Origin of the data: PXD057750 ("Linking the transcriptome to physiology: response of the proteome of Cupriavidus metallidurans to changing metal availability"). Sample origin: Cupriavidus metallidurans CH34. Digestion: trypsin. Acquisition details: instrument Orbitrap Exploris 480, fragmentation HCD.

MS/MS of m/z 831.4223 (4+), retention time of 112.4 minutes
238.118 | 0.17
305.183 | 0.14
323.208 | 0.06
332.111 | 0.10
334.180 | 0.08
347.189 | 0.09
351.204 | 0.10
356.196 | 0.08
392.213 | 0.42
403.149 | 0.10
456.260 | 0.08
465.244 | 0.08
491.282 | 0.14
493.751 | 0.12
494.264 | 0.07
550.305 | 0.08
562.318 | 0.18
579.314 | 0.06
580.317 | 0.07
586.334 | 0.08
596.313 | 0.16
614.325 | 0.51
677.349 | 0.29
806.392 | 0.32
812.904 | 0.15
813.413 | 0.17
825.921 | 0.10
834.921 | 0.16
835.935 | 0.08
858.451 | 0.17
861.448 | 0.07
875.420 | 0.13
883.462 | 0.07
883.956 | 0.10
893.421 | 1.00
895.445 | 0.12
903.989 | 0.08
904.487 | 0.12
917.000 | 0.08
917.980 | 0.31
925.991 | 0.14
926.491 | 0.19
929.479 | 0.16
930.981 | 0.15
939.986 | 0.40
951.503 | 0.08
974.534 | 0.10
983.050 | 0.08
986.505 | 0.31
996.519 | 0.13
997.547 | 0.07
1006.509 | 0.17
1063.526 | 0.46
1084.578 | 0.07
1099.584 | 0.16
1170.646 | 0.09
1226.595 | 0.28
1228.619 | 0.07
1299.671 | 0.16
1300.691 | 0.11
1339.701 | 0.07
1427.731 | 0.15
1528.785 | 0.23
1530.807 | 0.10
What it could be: no reliable match
Measured neutral mass: 3321.660 Da